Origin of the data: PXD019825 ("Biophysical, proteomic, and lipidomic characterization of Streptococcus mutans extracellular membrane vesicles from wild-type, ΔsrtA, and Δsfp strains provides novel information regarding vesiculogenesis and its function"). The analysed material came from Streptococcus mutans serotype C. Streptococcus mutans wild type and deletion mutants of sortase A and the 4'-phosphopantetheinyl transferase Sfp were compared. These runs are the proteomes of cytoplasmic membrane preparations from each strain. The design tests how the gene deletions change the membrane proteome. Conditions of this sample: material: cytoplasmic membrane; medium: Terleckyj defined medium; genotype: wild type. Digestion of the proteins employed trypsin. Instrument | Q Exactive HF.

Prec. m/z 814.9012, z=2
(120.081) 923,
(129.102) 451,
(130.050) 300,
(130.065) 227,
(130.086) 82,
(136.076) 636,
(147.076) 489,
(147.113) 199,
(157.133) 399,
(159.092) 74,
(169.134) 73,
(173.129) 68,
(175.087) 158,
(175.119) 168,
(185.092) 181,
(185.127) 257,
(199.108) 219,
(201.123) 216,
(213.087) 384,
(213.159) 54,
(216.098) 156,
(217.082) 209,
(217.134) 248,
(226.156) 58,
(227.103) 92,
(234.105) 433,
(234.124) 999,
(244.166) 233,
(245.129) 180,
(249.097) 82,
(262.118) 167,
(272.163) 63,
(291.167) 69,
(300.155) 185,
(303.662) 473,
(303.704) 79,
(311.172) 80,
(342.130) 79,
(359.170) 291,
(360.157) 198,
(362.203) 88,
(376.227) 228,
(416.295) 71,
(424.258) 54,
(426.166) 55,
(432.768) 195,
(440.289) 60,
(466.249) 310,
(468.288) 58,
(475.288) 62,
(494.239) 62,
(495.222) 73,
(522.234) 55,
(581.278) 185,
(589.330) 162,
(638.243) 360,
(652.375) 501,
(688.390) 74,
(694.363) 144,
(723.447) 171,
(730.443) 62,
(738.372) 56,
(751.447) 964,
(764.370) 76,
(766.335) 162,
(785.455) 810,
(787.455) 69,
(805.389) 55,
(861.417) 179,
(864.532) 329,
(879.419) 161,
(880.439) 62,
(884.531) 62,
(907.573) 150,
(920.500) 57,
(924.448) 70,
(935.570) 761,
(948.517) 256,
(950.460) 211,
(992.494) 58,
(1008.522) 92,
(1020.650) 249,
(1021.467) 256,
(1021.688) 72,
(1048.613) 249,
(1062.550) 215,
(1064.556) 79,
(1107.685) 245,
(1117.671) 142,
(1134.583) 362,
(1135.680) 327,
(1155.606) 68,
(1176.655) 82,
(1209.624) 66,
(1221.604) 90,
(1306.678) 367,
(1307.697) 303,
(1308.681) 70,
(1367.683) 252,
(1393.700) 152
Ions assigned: 120.081 [F immonium]; 130.050 [y1-NH3]; 136.076 [Y immonium]; 147.076 [y1]; 216.098 [y2-H2O]; 217.082 [y2-NH3]; 234.105 [y2]; 234.124 [a2]; 262.118 [b2]; 359.170 [b3]; 360.157 [FPD internal]; 426.166 [DFY internal]; 638.243 [PDFYD internal]; 730.443 [y7]; 766.335 [PDFYDK internal]; 1008.522 [y9]; 1155.606 [y10]; 1367.683 [y12]
Candidates, best first:
- NFPDFYDKLAALSQ, very high
Chemical formula: C76H109N17O23
Precursor mass error: -0.2 ppm
Backbone bonds with an ion: 7 of 13
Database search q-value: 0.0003
From protein: Acyl-CoA thioesterase (IGS65_004130, A0AAX1K4R8)
Residues: 122-135
Observed mass: 1627.788 Da
Looks chimeric with: REPVGLVLAISPFNYPVNLAGSK (3+), giving 147.113 [y1]; 291.167 [y3]; 362.203 [y4]; 475.288 [y5]; 589.330 [y6]; 652.375 [b6]; 751.447 [b7]; 785.455 [y8]; 864.532 [b8]; 935.570 [b9]; 948.517 [y9]; 1062.550 [y10]; 1135.680 [b11]; 1209.624 [y11]; 1306.678 [y12]; 1393.700 [y13]